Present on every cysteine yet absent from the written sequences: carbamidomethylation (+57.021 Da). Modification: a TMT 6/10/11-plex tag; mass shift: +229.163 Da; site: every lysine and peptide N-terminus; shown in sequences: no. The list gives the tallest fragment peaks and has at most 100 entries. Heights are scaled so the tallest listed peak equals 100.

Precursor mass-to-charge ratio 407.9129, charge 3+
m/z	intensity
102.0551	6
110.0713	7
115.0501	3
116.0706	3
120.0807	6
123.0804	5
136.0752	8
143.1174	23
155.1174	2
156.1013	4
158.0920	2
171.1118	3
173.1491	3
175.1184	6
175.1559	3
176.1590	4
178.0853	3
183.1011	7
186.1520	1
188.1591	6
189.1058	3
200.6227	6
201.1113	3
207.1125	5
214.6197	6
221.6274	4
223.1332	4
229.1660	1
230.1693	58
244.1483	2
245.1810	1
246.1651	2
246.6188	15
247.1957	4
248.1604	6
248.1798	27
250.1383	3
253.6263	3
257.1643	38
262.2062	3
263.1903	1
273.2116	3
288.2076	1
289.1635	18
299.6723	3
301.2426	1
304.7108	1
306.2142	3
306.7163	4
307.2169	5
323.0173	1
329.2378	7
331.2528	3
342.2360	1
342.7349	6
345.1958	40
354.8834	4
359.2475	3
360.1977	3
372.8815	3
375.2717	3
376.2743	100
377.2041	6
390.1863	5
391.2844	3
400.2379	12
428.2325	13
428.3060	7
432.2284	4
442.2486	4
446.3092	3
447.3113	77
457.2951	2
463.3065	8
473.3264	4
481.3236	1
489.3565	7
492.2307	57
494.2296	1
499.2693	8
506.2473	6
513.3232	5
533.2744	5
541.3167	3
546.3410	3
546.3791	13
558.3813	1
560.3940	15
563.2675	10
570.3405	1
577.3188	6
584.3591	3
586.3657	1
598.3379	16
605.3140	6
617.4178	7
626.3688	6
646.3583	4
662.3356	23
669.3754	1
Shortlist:
1. DM(ox)IGIAK, 0.99
Mods: oxidation on M2 | Chemical formula: C48[13C]8H98N10[15N]2O15S | Calculated monoisotopic mass: 1220.7204 Da | Matched intensity: 48% | Bonds covered: 6 of 6 | Source protein: ATP-dependent RNA helicase DDX42 (Ddx42, Q810A7) | Residues: 292-298 | Taxon: Mus musculus | Precursor neutral mass: 1220.717 Da
Marked peaks:
- 376.2743: y1
- 447.3113: y2
- 560.3940: y3
- 617.4178: y4
- 345.1958: b1
- 492.2307: b2
- 605.3140: b3
- 662.3356: b4
- 359.2475: y1-NH3
- 428.2325: b2-CH4SO
- 541.3167: b3-CH4SO
- 598.3379: b4-CH4SO
- 577.3188: a3
- 230.1693: intact tag

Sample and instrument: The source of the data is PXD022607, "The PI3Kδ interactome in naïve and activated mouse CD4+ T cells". Sample: Mus musculus. Recorded for this sample: material: CD4+ T cell blasts; extract: streptavidin affinity purification; mixed: p110δ-AviTag vs control pull-down, unstimulated vs TCR-stimulated. The protease used was trypsin. Spectra from Q Exactive Plus, fragmentation method HCD.